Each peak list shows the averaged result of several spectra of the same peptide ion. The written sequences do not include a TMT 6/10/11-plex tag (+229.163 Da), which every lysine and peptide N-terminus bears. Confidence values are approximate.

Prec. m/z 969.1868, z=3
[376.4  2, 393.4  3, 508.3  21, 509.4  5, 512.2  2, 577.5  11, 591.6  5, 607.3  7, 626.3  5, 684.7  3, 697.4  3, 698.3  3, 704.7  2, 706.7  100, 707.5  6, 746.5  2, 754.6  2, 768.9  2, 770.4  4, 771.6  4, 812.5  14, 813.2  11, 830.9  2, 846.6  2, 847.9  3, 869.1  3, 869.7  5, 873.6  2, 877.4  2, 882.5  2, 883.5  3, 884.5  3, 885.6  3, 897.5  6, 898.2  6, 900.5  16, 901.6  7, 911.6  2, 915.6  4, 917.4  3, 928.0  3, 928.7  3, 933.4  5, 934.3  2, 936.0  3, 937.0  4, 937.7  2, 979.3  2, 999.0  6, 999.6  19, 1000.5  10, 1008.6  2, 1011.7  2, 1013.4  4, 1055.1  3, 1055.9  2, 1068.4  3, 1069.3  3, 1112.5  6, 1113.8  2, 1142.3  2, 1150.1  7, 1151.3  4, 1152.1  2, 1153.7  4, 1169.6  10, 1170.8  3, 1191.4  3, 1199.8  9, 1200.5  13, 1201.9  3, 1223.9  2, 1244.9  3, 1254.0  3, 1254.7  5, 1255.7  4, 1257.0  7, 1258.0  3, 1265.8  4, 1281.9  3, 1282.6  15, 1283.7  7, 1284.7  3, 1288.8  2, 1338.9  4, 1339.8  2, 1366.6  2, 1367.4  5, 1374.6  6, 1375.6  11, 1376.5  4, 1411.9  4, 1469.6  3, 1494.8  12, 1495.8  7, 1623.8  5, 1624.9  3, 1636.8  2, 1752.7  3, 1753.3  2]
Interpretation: YDVYNDLGLPDSGNPRPVLGGTK [high, 99%]
Modifications: only the fixed ones
Molecular formula: C124[13C]8H207N31[15N]2O40
Theoretical neutral mass: 2904.5387 Da
Backbone bonds with an ion: 12 of 22
Residues the ladder does not order: Y1-D2, P10-D11, S12-N14, P15-R16, P17-T22
Ions assigned: 376.4 y1; 900.5 y7; 1153.7 y9; 577.5 y9(2+); 1411.9 y12; 706.7 y12(2+); 1623.8 y14; 812.5 y14(2+); 869.1 y15(2+); 897.5 y16(2+); 1011.7 y18(2+); 1199.8 y21(2+); 508.3 b2; 607.3 b3; 770.4 b4; 884.5 b5; 999.6 b6; 1112.5 b7; 1169.6 b8; 1282.6 b9; 1494.8 b11; 883.5 y7-NH3; 509.4 b2+i; 901.6 y7+i; 1000.5 b6+i; 1170.8 b8+i; 1283.7 b9+i; 1495.8 b11+i; 1624.9 y14+i

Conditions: The biological source of the sample is Zea mays. The fragmentation method was CID. MS2 resolution: low (0.5 m/z tolerance).